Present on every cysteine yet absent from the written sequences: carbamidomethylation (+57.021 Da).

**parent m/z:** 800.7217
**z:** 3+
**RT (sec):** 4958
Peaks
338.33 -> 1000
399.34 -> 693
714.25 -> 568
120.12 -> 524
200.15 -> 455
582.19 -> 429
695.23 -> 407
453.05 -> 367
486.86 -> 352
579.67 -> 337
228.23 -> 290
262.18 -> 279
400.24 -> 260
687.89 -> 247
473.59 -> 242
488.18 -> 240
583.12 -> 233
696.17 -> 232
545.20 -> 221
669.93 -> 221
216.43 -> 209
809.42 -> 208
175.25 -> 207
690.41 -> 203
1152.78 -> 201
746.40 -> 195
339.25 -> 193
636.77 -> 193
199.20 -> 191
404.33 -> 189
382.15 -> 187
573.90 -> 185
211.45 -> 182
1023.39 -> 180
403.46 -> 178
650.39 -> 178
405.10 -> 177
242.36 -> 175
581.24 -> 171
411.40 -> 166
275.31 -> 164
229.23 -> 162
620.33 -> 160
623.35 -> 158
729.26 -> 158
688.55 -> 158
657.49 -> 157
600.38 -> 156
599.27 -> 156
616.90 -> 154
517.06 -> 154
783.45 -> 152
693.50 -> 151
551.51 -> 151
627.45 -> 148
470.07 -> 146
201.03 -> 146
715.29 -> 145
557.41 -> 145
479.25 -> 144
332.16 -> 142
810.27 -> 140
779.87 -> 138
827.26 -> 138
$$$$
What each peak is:
175.25 → y1+
338.33 → y2+
453.05 → y3+
582.19 → y4+
695.23 → y5+
809.42 → y6+
1152.78 → y9+
228.23 → b2+
399.34 → b3+
599.27 → b5+
545.20 → b9++
200.15 → a2+ or b3++
714.25 → y11++ or b6+
1023.39 → y8+ or b17-H2O++
120.12 → immonium F
400.24 → b3+ iso1
696.17 → y5+ iso1
810.27 → y6+ iso1
Candidates, best first:
* NLK(carb)SLDLFNCEITNLEDYR (confidence 90%)
Modified residues: carbamylation on K3
Monoisotopic mass: 2399.1427 Da
Precursor error: +0.2 ppm
Matched intensity: 44%
Bond coverage: 11 of 18
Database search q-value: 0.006
Measured neutral mass: 2399.143 Da

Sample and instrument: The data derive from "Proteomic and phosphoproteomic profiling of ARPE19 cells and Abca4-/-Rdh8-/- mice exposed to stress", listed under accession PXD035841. Species listed for the study: Homo sapiens and Mus musculus. The study examines proteomic and phosphoproteomic changes caused by stress and modulated by phosphodiesterase inhibitors, using SILAC-labelled ARPE19 cells and retinas of light-sensitive Abca4/Rdh8 double-knockout mice. Mouse retinas were compared after bright-light stress versus unstressed controls, and after inhibitor versus vehicle treatment. The runs here are label-free retina proteome runs from one apparent group. The proteins underwent trypsin digestion. Data were collected with HCD fragmentation on Orbitrap Fusion Lumos. Fragment tolerance: 0.5 m/z.